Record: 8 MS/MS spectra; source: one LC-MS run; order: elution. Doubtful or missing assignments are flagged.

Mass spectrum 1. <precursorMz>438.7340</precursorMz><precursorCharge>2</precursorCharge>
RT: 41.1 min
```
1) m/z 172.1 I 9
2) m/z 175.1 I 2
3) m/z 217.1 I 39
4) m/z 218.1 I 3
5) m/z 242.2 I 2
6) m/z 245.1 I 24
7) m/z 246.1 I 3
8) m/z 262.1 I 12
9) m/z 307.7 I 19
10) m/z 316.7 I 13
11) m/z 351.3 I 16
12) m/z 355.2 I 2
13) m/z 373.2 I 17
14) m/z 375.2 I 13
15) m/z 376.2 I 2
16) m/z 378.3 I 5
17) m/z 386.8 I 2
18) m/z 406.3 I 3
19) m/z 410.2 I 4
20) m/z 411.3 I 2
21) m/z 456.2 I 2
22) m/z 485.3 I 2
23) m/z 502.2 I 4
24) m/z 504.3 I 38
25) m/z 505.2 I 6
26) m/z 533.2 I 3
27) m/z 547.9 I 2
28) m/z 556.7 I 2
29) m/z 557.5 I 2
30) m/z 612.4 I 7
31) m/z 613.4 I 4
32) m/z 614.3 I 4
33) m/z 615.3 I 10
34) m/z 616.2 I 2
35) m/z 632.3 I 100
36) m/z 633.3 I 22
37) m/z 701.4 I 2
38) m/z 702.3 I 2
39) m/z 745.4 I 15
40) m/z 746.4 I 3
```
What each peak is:
y1 175.1
a2 217.1
b2 or y2-17 245.1
y2 262.1
y5-18^2+ 307.7
y5^2+ 316.7
b3-18 355.2
b3 373.2
y3 375.2
y3 isotope 376.2
b4 502.2
y4 504.3
y4 isotope 505.2
b5 615.3
b5 isotope 616.2
y5 632.3
y5 isotope 633.3
b6 702.3
y6 745.4
y6 isotope 746.4
Peptide matches:
* MLQELSR, 99%
Matched intensity: 81% | Bond coverage: 6 of 6

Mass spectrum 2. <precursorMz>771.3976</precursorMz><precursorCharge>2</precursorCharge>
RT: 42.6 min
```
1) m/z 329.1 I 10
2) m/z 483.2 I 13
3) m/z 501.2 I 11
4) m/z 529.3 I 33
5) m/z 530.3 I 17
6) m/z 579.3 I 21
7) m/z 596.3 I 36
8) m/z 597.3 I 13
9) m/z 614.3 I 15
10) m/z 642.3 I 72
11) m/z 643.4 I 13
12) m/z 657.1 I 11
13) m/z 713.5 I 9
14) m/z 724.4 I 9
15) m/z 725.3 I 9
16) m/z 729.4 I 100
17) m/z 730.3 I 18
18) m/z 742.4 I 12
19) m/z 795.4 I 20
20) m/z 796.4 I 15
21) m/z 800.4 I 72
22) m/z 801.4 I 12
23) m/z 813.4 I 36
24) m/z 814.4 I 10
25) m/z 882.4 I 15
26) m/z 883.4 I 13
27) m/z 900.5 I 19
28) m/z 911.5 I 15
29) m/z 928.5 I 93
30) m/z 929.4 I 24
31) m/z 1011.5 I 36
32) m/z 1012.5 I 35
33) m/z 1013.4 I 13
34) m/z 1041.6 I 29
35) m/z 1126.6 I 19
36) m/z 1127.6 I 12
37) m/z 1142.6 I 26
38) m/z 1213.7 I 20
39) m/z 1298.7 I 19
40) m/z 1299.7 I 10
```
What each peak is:
b3 329.1
b5-18 483.2
b5 501.2
b6-18 596.3
b6 614.3
y6 642.3
y6 isotope 643.4
y13^2+ 657.1
b7-18 724.4
b7-17 725.3
y7 729.4
y7 isotope 730.3
b7 742.4
b8-18 795.4
y8 800.4
y8 isotope 801.4
b8 813.4
b8 isotope 814.4
b9-18 882.4
b9 900.5
y9-17 911.5
y9 928.5
y9 isotope 929.4
y10 1041.6
b11 1126.6
b11 isotope 1127.6
y11 1142.6
y12 1213.7
b13 1298.7
b13 isotope 1299.7
Peptide matches:
* N(+0.98)NVATIQASPETAPK, 70%
* NN(+0.98)VATIQASPETAPK, 30%
Positional isomers that this scan does not fully resolve.

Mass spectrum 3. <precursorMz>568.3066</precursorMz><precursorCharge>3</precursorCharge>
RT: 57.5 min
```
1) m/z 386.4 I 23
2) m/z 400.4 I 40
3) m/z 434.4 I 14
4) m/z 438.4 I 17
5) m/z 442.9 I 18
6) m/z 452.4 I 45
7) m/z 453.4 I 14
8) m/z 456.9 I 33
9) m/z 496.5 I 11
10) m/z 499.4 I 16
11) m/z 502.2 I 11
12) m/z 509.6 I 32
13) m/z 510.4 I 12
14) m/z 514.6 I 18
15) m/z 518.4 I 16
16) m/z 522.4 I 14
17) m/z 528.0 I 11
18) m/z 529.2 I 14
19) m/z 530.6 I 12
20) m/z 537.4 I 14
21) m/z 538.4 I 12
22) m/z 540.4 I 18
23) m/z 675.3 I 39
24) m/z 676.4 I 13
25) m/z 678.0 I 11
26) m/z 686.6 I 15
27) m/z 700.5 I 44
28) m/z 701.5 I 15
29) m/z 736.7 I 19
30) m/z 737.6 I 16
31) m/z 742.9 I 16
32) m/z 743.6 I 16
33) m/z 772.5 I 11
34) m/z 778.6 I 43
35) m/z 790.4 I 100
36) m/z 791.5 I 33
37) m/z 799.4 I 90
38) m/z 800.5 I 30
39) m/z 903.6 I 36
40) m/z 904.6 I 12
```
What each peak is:
b7^2+ 400.4
y8^2+ 452.4
b8^2+ 456.9
b4 499.4
y9^2+ 502.2
b9^2+ 514.6
y6 675.3
y6 isotope 676.4
b12^2+ 686.6
b6 700.5
b6 isotope 701.5
b13^2+ 742.9
y7-18 772.5
b14^2+ 778.6
y7 790.4
y7 isotope 791.5
b7 799.4
b7 isotope 800.5
y8 903.6
y8 isotope 904.6
Peptide matches:
* KQEISNVLDESQIAK picked at isotope +1, 99%
Matched intensity: 68% | Bond coverage: 8 of 14

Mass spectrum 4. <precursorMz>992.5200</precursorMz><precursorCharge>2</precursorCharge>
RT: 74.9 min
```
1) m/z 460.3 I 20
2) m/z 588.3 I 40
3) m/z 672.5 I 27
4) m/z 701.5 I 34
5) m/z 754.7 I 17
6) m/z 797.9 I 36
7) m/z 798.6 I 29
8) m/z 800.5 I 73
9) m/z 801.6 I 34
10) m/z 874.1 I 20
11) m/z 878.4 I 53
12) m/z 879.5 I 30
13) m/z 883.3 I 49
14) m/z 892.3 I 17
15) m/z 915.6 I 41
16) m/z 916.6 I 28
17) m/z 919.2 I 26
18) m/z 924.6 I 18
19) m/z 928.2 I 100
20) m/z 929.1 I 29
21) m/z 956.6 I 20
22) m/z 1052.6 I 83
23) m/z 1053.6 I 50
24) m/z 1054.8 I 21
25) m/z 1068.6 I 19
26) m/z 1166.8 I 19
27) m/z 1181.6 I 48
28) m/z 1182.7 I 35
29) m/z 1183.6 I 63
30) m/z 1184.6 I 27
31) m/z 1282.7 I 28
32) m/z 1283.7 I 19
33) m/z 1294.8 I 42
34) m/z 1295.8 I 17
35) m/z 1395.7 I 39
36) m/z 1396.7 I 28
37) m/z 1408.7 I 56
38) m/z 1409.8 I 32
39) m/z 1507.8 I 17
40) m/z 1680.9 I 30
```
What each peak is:
y5 588.3
b7-17 672.5
y6 701.5
y13^2+ 754.7
y14^2+ 797.9
y7 800.5
y7 isotope 801.6
y16-18^2+ 874.1
y16^2+ 883.3
y8 915.6
y8 isotope 916.6
b17^2+ 919.2
y9 1052.6
y9 isotope 1053.6
b10 1068.6
y10 1181.6
y10 isotope 1182.7
b11 1183.6
b11 isotope 1184.6
b12 1282.7
b12 isotope 1283.7
y11 1294.8
y11 isotope 1295.8
b13 1395.7
b13 isotope 1396.7
y12 1408.7
y12 isotope 1409.8
y13 1507.8
b16 1680.9
Peptide matches:
* SMGISVNLEHDVIGIDRK picked at isotope +1, 99%
Matched intensity: 75% | Bond coverage: 13 of 17

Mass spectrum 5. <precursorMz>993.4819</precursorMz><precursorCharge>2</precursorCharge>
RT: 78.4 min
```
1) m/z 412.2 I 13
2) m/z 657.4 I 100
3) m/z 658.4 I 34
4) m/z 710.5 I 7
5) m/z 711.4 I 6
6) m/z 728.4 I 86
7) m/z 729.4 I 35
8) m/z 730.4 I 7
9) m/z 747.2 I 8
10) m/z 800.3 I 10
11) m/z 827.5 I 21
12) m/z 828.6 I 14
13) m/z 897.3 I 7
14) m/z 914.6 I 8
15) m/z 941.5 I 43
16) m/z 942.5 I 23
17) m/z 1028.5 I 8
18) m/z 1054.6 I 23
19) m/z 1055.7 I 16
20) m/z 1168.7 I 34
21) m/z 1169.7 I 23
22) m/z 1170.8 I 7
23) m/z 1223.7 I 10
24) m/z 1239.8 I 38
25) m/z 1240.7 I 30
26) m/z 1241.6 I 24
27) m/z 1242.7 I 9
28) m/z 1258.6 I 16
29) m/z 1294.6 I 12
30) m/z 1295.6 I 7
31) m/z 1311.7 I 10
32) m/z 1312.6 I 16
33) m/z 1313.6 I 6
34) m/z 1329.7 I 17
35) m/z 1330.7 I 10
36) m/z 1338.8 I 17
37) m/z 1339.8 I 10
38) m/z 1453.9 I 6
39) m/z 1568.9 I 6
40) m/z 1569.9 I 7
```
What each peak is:
y5 657.4
y5 isotope 658.4
y6-18 710.5
y6 728.4
y6 isotope 729.4
b8 747.2
b9-18 800.3
y7 827.5
y17^2+ 914.6
y8 941.5
y8 isotope 942.5
b11-17 1028.5
y9 1054.6
y9 isotope 1055.7
y10 1168.7
y10 isotope 1169.7
y11 1239.8
y11 isotope 1240.7
b13 1258.6
b14-18 1311.7
b14-17 1312.6
b14-17 isotope 1313.6
b14 1329.7
b14 isotope 1330.7
y12 1338.8
y12 isotope 1339.8
y13 1453.9
y14 1568.9
y14 isotope 1569.9
Peptide matches:
* GTGDSN(+0.98)DVANLNVAPWQVK, 98%
Matched intensity: 85% | Bond coverage: 11 of 18

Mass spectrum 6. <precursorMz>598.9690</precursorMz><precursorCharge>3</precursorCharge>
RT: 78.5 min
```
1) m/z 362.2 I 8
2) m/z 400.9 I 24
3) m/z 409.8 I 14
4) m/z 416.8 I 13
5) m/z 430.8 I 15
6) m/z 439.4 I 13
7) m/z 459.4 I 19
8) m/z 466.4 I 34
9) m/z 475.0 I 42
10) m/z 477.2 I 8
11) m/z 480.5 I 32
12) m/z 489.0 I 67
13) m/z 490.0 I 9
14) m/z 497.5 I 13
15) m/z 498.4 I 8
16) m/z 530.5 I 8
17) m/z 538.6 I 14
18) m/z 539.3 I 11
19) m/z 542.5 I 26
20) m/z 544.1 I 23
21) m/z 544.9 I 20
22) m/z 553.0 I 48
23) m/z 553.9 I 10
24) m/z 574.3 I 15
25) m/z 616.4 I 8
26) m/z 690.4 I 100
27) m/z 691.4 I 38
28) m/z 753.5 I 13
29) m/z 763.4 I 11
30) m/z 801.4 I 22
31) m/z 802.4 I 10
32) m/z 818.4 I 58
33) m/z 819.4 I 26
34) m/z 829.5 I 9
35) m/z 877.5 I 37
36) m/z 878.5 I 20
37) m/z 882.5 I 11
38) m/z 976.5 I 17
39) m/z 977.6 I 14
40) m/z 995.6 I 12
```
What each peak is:
y3 362.2
y7^2+ 409.8
b7^2+ 439.4
y8^2+ 459.4
y4 477.2
b8^2+ 489.0
b9^2+ 553.0
y5-17 574.3
b5 616.4
y6 690.4
y6 isotope 691.4
b6 763.4
y7 818.4
y7 isotope 819.4
b7 877.5
b7 isotope 878.5
b8 976.5
Peptide matches:
* FAHLFFNVQVNDNTK picked at isotope +1, 75%
* FAHLFFNVQVN(+0.98)DNTK, 15%
The 1 Da shift has two readings: isotope or deamidation.

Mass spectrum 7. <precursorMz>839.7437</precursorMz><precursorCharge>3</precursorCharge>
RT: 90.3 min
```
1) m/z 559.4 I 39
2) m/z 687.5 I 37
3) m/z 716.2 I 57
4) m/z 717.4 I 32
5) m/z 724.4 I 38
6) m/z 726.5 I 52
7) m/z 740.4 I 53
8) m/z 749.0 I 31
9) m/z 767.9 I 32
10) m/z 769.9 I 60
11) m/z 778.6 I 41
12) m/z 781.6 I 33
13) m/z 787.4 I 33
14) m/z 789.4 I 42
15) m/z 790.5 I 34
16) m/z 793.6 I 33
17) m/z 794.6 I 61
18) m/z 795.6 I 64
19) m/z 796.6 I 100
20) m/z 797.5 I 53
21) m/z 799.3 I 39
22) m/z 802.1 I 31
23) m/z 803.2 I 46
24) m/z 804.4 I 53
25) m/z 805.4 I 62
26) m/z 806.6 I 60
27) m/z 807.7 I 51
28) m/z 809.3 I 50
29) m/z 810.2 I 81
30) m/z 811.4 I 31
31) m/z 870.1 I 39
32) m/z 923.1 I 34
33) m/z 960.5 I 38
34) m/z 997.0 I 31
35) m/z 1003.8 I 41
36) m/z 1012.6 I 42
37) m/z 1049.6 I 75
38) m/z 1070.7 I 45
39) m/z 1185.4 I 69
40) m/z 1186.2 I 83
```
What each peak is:
y5 687.5
b18^2+ 997.0
b19^2+ 1070.7
b21^2+ 1185.4
Peptide matches:
* NNLKPDQLIAFGDSSNDYFMVK picked at isotope +1, 85%
Matched intensity: 9% | Bond coverage: 4 of 21

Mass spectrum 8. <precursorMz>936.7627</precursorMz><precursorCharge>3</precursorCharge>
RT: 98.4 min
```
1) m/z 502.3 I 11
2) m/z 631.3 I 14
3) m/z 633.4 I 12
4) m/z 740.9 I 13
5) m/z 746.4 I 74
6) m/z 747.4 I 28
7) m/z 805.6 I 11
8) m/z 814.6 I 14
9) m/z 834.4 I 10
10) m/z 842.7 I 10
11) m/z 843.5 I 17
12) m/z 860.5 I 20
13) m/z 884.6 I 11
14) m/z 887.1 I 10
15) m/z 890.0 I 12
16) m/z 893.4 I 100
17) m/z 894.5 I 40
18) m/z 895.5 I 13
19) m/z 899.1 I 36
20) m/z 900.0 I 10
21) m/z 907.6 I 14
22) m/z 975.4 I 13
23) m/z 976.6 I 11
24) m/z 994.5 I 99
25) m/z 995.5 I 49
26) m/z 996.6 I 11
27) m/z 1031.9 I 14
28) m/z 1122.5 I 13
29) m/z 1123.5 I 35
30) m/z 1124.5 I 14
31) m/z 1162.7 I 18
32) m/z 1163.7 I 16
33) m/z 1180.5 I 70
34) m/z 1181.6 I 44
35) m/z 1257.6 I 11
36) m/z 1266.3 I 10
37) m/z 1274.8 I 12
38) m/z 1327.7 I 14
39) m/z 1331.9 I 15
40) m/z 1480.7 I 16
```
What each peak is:
y4 502.3
y5 631.3
b5 633.4
b12^2+ 740.9
y6 or b6 746.4
b13^2+ 814.6
b14^2+ 842.7
b7 860.5
y7 893.4
y7 isotope 894.5
y22^3+ or b15-17^2+ 899.1
b15^2+ 907.6
b8 975.4
y8 994.5
y8 isotope 995.5
y17^2+ or b17^2+ 1031.9
b9 1122.5
y9 1123.5
y9 isotope 1124.5
y10 1180.5
y10 isotope 1181.6
b21^2+ or y21-18^2+ 1274.8
y11 1327.7
b12 1480.7
Peptide matches:
* LKEDFLNDFNEDFGETFDENQIK picked at isotope +1, 99%
Matched intensity: 78% | Bond coverage: 11 of 22

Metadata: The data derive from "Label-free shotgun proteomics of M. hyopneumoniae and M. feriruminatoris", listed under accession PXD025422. Organisms in this study: Mesomycoplasma hyopneumoniae 232 and Mycoplasma feriruminatoris. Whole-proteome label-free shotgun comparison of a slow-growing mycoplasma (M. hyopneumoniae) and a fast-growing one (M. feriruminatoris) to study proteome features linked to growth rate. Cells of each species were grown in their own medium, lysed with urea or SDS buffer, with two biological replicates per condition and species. The sample: strain: 232; material: cells; medium: Hayflick medium without glucose with 0.5% sodium pyruvate; time: 48 h growth. Protease: trypsin. Acquired on LTQ Orbitrap Velos with CID. Fragment tolerance: 0.5 m/z.